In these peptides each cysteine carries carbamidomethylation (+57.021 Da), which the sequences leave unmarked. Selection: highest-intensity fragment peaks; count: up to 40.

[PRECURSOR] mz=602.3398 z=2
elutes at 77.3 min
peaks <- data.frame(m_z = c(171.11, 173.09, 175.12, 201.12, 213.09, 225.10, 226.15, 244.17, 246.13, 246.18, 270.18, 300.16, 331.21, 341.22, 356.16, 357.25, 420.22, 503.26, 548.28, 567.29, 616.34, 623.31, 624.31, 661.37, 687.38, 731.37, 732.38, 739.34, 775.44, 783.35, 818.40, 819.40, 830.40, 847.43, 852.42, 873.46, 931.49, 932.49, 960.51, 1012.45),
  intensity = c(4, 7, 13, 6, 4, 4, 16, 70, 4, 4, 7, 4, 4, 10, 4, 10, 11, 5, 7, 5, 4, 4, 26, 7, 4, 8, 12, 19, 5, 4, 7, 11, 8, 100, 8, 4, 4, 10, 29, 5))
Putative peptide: REYVLADLPK
Confidence: 0.90
Other candidates: none found
PTMs: none
Formula: C55H90N14O16
Calculated mass: 1202.6659 Da
Precursor mass error: -0.7 ppm
Source protein: Murein endopeptidase (mepA, Q5LWS6)
Residues: 275-284
Species: Ruegeria pomeroyi
Residues the ladder does not order: R1-V4, A6-D7, P9-K10
Peak identities:
| m/z | ion |
|---|---|
| 226.15 | y2-H2O |
| 244.17 | y2 |
| 300.16 | internal-LAD |
| 357.25 | y3 |
| 548.28 | b4 |
| 661.37 | b5 |
| 830.40 | b7-NH3 |
| 847.43 | b7 |
| 960.51 | b8 |
Likely co-fragmented peptide: ATPSHSTLCLDGFSSAR [z=3] - b2 173.09, y1 175.12, y4 420.22, y5 567.29, y6 624.31, y7 739.34, y8 852.42, y9 1012.45

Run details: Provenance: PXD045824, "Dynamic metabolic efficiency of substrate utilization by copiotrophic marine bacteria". The study covers Alteromonas macleodii and Ruegeria pomeroyi DSS-3. Experimental condition: strain: DSS-3; material: cells; medium: acetate. Cleavage enzyme: trypsin. Recorded on Orbitrap Fusion.